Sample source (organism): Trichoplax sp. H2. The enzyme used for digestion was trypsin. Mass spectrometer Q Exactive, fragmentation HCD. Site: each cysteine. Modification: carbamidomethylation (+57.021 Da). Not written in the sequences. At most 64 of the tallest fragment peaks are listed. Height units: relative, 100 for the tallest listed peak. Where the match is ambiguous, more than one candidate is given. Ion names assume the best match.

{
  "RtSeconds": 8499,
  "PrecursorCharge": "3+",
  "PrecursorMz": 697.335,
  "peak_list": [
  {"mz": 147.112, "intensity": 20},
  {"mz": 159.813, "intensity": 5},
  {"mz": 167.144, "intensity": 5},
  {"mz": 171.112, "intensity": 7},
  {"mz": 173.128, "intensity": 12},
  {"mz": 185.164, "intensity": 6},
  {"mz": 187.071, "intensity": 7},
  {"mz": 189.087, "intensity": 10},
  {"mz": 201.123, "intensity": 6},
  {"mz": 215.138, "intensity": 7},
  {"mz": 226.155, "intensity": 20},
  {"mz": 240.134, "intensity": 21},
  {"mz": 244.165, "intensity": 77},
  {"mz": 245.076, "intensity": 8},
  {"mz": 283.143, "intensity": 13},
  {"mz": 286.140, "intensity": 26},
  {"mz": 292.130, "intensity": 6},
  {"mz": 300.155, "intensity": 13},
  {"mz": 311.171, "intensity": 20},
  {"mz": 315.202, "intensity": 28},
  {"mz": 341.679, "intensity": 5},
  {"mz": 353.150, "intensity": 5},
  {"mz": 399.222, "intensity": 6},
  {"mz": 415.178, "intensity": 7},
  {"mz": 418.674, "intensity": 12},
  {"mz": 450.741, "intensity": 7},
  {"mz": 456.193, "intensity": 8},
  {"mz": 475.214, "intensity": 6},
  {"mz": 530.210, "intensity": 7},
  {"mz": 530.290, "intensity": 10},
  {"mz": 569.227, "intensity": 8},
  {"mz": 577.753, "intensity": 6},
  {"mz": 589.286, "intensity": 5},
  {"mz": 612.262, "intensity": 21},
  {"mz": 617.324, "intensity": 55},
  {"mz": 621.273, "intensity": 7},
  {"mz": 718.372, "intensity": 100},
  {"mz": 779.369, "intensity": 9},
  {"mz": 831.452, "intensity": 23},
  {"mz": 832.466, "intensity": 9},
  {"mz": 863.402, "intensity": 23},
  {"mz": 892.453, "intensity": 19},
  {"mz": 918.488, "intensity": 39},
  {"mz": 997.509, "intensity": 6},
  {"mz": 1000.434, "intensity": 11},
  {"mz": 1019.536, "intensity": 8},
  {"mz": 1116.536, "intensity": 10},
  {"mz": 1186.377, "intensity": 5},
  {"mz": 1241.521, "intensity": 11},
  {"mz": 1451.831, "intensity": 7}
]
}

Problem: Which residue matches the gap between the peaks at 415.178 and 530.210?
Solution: A residue mass of 115.027, that of aspartate (D), matches the observed gap of 115.032.

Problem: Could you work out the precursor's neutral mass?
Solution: First m/z − 1.00728, then × 3: 2088.983 Da.

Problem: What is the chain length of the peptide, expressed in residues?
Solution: 22 amino acid residues.

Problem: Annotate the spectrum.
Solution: 147.112 is y1 +K, 244.165 is y2 +P, 315.202 is y3 +A, 530.290 is y5 +SQ, 617.324 is y6 +S, 718.372 is y7 +T, 831.452 is y8 +L, 918.488 is y9 +S, 1019.536 is y10 +T, 171.112 is b2 +LG, 286.140 is b3 +D, 415.178 is b4 +E, 530.210 is b5 +D, 226.155 is y2-H2O, 450.741 is y9-H2O^2+, 1241.521 is b14-H2O, 173.128 is internal SL-CO, 189.087 is internal ST, 201.123 is internal SL, 215.138 is internal LT, 245.076 is internal DE

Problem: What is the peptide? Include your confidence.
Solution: LGDEDGPSTGAATSLTSSQAPK [near certain, 99%]